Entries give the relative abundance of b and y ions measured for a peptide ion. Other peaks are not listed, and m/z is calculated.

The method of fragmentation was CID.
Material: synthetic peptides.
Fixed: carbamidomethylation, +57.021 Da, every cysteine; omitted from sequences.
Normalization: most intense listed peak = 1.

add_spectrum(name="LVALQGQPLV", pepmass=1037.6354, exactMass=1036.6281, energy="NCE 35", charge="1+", peaks=[
    (328.223,0.030,"y3"),
    (397.281,0.030,"b4"),
    (456.282,0.040,"y4"),
    (513.303,0.010,"y5"),
    (525.340,0.120,"b5"),
    (582.361,0.180,"b6"),
    (641.362,0.060,"y6"),
    (710.420,0.910,"b7"),
    (754.446,0.160,"y7"),
    (807.472,0.550,"b8"),
    (825.483,0.150,"y8"),
    (920.556,1.000,"b9"),
    (924.551,0.040,"y9")
])

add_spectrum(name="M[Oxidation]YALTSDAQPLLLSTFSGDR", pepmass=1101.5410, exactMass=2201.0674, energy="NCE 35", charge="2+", peaks=[
    (382.143,0.050,"b3"),
    (434.199,0.050,"y4"),
    (495.227,0.030,"b4"),
    (581.268,0.040,"y5"),
    (596.275,0.040,"b5"),
    (682.315,0.080,"y6"),
    (683.307,0.020,"b6"),
    (760.391,0.020,"y14++"),
    (769.348,0.380,"y7"),
    (798.334,0.040,"b7"),
    (869.371,0.060,"b8"),
    (882.432,0.300,"y8"),
    (910.973,0.030,"y17++"),
    (946.492,0.040,"y18++"),
    (995.516,0.140,"y9"),
    (997.430,0.260,"b9"),
    (1028.023,0.020,"y19++"),
    (1108.600,0.010,"y10"),
    (1205.652,1.000,"y11"),
    (1207.566,0.100,"b11"),
    (1320.650,0.120,"b12"),
    (1333.711,0.160,"y12"),
    (1404.748,0.120,"y13"),
    (1433.734,0.140,"b13"),
    (1519.775,0.080,"y14"),
    (1520.766,0.070,"b14"),
    (1606.807,0.130,"y15"),
    (1621.814,0.010,"b15"),
    (1707.855,0.090,"y16"),
    (1768.883,0.020,"b16"),
    (1820.939,0.050,"y17"),
    (1855.915,0.010,"b17"),
    (1891.976,0.010,"y18")
])

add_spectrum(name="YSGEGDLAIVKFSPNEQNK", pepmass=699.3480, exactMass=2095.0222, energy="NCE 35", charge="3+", peaks=[
    (251.103,0.050,"b2"),
    (437.167,0.020,"b4"),
    (546.278,0.040,"y9++"),
    (595.812,0.030,"y10++"),
    (609.215,0.020,"b6"),
    (640.830,0.020,"b12++"),
    (652.354,0.030,"y11++"),
    (684.346,0.030,"b13++"),
    (687.872,0.120,"y12++"),
    (729.353,0.070,"y6"),
    (744.414,0.050,"y13++"),
    (793.336,0.010,"b8"),
    (801.928,0.040,"y14++"),
    (816.385,0.030,"y7"),
    (830.439,0.310,"y15++"),
    (894.960,0.080,"y16++"),
    (906.420,0.020,"b9"),
    (918.444,0.010,"b17++"),
    (923.471,1.000,"y17++"),
    (963.453,0.070,"y8"),
    (966.987,0.290,"y18++"),
    (975.466,0.010,"b18++"),
    (1005.489,0.020,"b10")
])

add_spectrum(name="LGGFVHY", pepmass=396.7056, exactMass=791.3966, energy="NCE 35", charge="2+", peaks=[
    (171.113,0.390,"b2"),
    (182.081,0.100,"y1"),
    (228.134,0.060,"b3"),
    (306.169,0.090,"b6++"),
    (311.653,0.020,"y5++"),
    (319.140,0.080,"y2"),
    (340.164,0.020,"y6++"),
    (375.203,0.100,"b4"),
    (418.208,0.200,"y3"),
    (474.271,0.030,"b5"),
    (565.277,0.090,"y4"),
    (611.330,0.110,"b6"),
    (622.298,1.000,"y5"),
    (679.320,0.960,"y6")
])

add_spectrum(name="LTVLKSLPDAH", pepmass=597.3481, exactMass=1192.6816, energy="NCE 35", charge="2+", peaks=[
    (215.139,0.063,"b2"),
    (227.114,0.587,"y2"),
    (276.642,0.016,"y5++"),
    (314.207,0.238,"b3"),
    (342.141,0.048,"y3"),
    (384.206,0.111,"y7++"),
    (427.292,0.238,"b4"),
    (439.194,0.952,"y4"),
    (440.748,0.127,"y8++"),
    (484.295,0.127,"b9++"),
    (490.282,0.698,"y9++"),
    (519.813,0.048,"b10++"),
    (540.806,0.587,"y10++"),
    (552.278,0.333,"y5"),
    (555.386,0.143,"b5"),
    (639.310,0.984,"y6"),
    (642.419,0.190,"b6"),
    (755.503,0.540,"b7"),
    (767.405,0.905,"y7"),
    (852.555,0.032,"b8"),
    (880.489,0.492,"y8"),
    (967.582,1.000,"b9"),
    (979.557,0.206,"y9"),
    (1038.619,0.556,"b10"),
    (1080.605,0.032,"y10")
])

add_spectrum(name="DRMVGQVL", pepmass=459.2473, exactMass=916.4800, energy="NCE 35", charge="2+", peaks=[
    (132.102,0.030,"y1"),
    (231.170,0.200,"y2"),
    (272.135,0.020,"b2"),
    (344.166,0.050,"b6++"),
    (359.229,0.010,"y3"),
    (393.700,1.000,"b7++"),
    (403.176,0.050,"b3"),
    (416.250,0.130,"y4"),
    (502.244,0.200,"b4"),
    (515.319,0.030,"y5"),
    (559.266,0.020,"b5"),
    (646.359,0.020,"y6"),
    (687.324,0.380,"b6"),
    (786.393,0.490,"b7")
])

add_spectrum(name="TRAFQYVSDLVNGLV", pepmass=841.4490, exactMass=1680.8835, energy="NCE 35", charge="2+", peaks=[
    (258.156,0.010,"b2"),
    (288.192,0.010,"y3"),
    (402.235,0.061,"y4"),
    (476.262,0.040,"b4"),
    (501.303,0.061,"y5"),
    (534.759,0.010,"b9++"),
    (591.301,0.061,"b10++"),
    (604.320,0.131,"b5"),
    (614.387,0.051,"y6"),
    (640.835,0.051,"b11++"),
    (697.857,0.121,"b12++"),
    (726.367,0.576,"b13++"),
    (729.414,0.040,"y7"),
    (767.383,0.141,"b6"),
    (782.910,1.000,"b14++"),
    (816.446,0.252,"y8"),
    (866.452,0.576,"b7"),
    (915.515,0.061,"y9"),
    (953.484,0.101,"b8"),
    (1068.511,0.141,"b9"),
    (1078.578,0.091,"y10"),
    (1181.595,0.232,"b10"),
    (1206.636,0.030,"y11"),
    (1280.663,0.636,"b11"),
    (1353.705,0.010,"y12"),
    (1394.706,0.061,"b12"),
    (1424.742,0.020,"y13"),
    (1451.728,0.030,"b13")
])

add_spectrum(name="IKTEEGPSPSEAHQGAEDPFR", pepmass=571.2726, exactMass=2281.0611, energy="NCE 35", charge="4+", peaks=[
    (210.124,0.010,"y3++"),
    (242.186,0.060,"b2"),
    (378.200,0.030,"b7++"),
    (419.240,0.190,"y3"),
    (421.716,0.240,"b8++"),
    (460.217,0.030,"y8++"),
    (470.243,0.020,"b9++"),
    (472.277,0.020,"b4"),
    (480.888,0.840,"y13+++"),
    (497.907,0.020,"b14+++"),
    (509.899,0.010,"y14+++"),
    (513.759,0.020,"b10++"),
    (528.747,0.020,"y9++"),
    (534.267,0.060,"y4"),
    (540.594,0.030,"b16+++"),
    (542.250,0.230,"y15+++"),
    (561.257,0.140,"y16+++"),
    (564.265,0.080,"y10++"),
    (578.280,0.020,"b11++"),
    (583.608,0.030,"b17+++"),
    (601.319,0.100,"b5"),
    (604.271,0.030,"y17+++"),
    (621.950,0.110,"b18+++"),
    (628.786,0.070,"y11++"),
    (658.341,0.080,"b6"),
    (663.310,0.040,"y5"),
    (672.302,0.190,"y12++"),
    (680.968,0.150,"y19+++"),
    (682.328,0.010,"b13++"),
    (720.829,1.000,"y13++"),
    (723.666,0.110,"y20+++"),
    (755.393,0.040,"b7"),
    (764.345,0.130,"y14++"),
    (791.368,0.030,"y7"),
    (810.387,0.030,"b16++"),
    (812.871,0.020,"y15++"),
    (841.382,0.020,"y16++"),
    (842.425,0.210,"b8"),
    (905.903,0.010,"y17++"),
    (932.421,0.010,"b18++")
])